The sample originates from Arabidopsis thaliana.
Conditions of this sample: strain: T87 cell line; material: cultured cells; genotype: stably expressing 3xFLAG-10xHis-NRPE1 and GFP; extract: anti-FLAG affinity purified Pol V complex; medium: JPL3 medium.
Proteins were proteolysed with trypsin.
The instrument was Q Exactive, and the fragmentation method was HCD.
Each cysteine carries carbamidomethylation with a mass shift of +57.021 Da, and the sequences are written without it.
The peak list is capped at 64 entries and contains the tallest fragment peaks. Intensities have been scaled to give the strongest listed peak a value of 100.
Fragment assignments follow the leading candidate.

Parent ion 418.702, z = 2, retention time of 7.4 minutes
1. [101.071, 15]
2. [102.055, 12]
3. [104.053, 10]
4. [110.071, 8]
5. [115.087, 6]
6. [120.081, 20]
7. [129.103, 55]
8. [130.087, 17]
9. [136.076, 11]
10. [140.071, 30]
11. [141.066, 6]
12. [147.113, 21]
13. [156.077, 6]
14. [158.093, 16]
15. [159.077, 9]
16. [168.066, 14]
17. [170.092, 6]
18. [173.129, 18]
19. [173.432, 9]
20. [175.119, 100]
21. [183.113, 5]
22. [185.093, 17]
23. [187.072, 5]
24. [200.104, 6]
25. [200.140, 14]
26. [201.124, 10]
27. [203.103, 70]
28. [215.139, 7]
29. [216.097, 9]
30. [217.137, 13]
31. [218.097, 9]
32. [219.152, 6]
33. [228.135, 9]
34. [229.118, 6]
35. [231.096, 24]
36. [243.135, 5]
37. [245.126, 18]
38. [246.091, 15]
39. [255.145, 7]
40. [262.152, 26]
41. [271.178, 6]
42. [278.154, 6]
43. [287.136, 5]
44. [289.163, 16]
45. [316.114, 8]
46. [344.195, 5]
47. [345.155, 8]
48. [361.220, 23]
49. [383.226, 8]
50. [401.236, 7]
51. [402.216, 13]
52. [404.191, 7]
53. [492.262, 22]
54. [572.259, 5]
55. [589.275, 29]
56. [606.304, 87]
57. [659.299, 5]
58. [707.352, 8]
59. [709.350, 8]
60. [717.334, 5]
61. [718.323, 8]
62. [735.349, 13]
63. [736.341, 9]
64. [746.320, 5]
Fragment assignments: imm E 102.055 | imm M 104.053 | y(1)-NH3 158.093 | y(1) 175.119 | a(2) 203.103 | internal NM-CO 218.097 | b(2) 231.096 | y(2)-NH3 245.126 | internal NM 246.091 | y(2) 262.152 | y(3)-NH3 344.195 | y(3) 361.220 | y(4) 492.262 | y(5)-NH3 589.275 | y(5) 606.304 | y(6)-H2O 717.334 | y(6)-NH3 718.323 | y(6) 735.349
Top candidate: TENMVSR
Assignment confidence: 0.99
Alternative assignments: none
Modified residues: none; Chemical formula: C32H57N11O13S; Intensity explained: 50%; Bond coverage: 6 of 6; Organism: Arabidopsis thaliana; Order taken from the database: none